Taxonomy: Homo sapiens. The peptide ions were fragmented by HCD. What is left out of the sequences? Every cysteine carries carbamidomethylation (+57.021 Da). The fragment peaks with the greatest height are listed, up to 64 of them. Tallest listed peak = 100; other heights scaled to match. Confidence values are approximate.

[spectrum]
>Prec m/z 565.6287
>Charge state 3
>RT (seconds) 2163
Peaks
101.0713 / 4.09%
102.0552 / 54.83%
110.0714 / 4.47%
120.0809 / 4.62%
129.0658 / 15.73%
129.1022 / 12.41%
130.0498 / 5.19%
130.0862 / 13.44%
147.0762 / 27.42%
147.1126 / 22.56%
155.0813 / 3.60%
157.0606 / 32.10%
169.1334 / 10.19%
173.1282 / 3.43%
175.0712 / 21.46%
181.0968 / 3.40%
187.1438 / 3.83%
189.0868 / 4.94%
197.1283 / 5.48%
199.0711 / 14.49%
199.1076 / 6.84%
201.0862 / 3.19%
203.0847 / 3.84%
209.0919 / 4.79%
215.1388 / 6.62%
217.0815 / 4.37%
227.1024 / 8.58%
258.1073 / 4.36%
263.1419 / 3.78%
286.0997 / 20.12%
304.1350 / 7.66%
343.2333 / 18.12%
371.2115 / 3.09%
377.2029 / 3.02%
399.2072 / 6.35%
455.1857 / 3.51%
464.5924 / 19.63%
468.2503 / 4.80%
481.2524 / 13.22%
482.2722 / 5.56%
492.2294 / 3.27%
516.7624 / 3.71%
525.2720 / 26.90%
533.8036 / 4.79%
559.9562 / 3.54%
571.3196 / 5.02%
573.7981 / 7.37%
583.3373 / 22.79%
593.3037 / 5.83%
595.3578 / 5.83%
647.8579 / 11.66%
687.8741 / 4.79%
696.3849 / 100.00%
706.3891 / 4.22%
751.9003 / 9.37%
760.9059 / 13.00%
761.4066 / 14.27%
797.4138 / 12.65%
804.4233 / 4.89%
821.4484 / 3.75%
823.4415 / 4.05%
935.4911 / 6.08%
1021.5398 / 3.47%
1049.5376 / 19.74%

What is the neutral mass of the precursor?
Mass (neutral) 1693.864 Da, computed as (m/z − 1.00728) × 3.

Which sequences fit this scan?
SSEPEVRIPENNPVK - secure

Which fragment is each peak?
[(102.06, "imm. E"), (129.10, "y(1)-H2O"), (130.09, "y(1)-NH3"), (147.08, "a(2)"), (147.11, "y(1)"), (157.06, "b(2)-H2O"), (169.13, "int PV-CO"), (175.07, "b(2)"), (189.09, "int SE-CO"), (197.13, "int PV"), (199.07, "int SE-H2O"), (199.11, "int EP-CO"), (209.09, "int EP-H2O"), (217.08, "int SE"), (227.10, "int EP"), (286.10, "b(3)-H2O"), (343.23, "y(3)"), (399.21, "y(7)++"), (455.19, "int PENN"), (464.59, "y(12)+++"), (482.27, "int PEVR"), (533.80, "y(9)++"), (559.96, "parent-NH3+++"), (571.32, "y(5)"), (583.34, "y(10)++"), (595.36, "int PEVRI"), (647.86, "y(11)++"), (687.87, "y(12)-NH3++"), (696.38, "y(12)++"), (751.90, "y(13)-H2O++"), (760.91, "y(13)++"), (761.41, "y(13)++ iso1"), (797.41, "y(7)"), (804.42, "y(14)++")]